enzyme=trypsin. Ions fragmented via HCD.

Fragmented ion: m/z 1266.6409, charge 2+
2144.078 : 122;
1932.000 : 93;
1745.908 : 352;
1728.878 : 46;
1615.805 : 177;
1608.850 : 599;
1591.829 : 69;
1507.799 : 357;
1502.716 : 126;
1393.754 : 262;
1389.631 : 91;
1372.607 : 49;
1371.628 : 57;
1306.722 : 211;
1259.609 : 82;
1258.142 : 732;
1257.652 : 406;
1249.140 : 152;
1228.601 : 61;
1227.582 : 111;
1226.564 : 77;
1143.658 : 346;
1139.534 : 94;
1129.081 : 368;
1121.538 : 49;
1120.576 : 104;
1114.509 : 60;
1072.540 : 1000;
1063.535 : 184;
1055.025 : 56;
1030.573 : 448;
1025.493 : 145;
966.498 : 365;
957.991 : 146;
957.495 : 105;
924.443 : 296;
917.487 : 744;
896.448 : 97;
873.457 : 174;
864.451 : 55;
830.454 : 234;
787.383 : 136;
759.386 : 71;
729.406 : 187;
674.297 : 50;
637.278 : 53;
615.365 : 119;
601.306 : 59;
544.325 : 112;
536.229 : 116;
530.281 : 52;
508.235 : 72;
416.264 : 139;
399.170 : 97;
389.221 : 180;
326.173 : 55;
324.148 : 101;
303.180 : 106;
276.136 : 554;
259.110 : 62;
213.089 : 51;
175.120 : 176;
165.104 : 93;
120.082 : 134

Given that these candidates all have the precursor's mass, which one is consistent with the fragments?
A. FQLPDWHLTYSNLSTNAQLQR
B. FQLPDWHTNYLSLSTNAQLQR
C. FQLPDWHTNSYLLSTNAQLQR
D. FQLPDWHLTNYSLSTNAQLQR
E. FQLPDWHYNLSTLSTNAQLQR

C, which is FQLPDWHTNSYLLSTNAQLQR. Per candidate, the matched b and y ions number 24 for A, 28 for B, 32 for C, 24 for D and 24 for E.

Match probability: 99%
Matched peaks: immonium F (120.08) | y1 (175.12) | internal PD (213.09) | b2-NH3 (259.11) | b2 (276.14) | y2 (303.18) | internal WH (324.15) | internal LPD (326.17) | b3 (389.22) | internal PDW (399.17) | y3 (416.26) | internal PDWH (536.23) | y4 (544.33) | b5 (601.31) | y5 (615.37) | internal PDWHT (637.28) | y6 (729.41) | a6 (759.39) | b6 (787.38) | y7 (830.45) | y15-H2O 2+ (864.45) | y15 2+ (873.46) | a7 (896.45) | y8 (917.49) | b7 (924.44) | y16-H2O 2+ (957.50) | y16-NH3 2+ (957.99) | y16 2+ (966.50) | b8 (1025.49) | y9 (1030.57) | y18-H2O 2+ (1063.54) | y18 2+ (1072.54) | y19-NH3 2+ (1120.58) | y19 2+ (1129.08) | b9 (1139.53) | y10 (1143.66) | b10 (1226.56) | precursor-NH3 2+ (1258.14) | y11 (1306.72) | b11-H2O (1371.63) | b11-NH3 (1372.61) | b11 (1389.63) | y12 (1393.75) | b12 (1502.72) | y13 (1507.80) | y14-NH3 (1591.83) | y14 (1608.85) | b13 (1615.81) | y15-NH3 (1728.88) | y15 (1745.91) | y16 (1932.00) | y18 (2144.08)